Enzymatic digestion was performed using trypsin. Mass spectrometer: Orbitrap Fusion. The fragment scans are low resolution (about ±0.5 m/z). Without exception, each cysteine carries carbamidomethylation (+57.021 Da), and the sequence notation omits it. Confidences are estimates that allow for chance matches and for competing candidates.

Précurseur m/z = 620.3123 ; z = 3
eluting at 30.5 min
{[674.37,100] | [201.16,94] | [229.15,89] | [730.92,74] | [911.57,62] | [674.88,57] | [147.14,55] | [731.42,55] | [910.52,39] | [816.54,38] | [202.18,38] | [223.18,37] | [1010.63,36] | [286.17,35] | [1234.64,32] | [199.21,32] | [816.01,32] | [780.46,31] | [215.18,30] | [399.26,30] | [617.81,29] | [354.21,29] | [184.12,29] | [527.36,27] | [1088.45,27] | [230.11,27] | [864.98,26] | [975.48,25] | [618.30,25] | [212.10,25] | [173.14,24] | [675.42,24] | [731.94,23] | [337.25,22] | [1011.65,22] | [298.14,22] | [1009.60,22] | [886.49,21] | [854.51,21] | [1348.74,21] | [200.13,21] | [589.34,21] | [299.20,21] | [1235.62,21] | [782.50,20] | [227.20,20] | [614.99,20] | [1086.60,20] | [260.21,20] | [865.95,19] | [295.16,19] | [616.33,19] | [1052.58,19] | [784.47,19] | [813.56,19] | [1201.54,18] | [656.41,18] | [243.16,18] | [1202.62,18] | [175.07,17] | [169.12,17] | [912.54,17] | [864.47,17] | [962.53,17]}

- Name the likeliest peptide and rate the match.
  {"NNGIILDDSHEYDLIK": "confident, 99%"}

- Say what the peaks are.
  147.14: y1 | 260.21: y2 | 780.46: y6 | 1234.64: y10 | 617.81: y10++ | 674.37: y11++ | 730.92: y12++ | 816.01: y14++ | 229.15: b2 | 286.17: b3 | 399.26: b4 | 212.10: b2-NH3 | 201.16: a2 | 1235.62: y10 iso1

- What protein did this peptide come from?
  Oxidoreductase domain protein (Nmar_0136, A9A1R5), residues 178 to 193.

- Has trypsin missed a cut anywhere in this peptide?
  Zero missed sites.

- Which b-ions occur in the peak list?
  b2, b3 and b4.

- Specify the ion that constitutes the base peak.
  The peak at m/z 674.37 is y11++: the last 11 residues (LDDSHEYDLIK), charge 2+.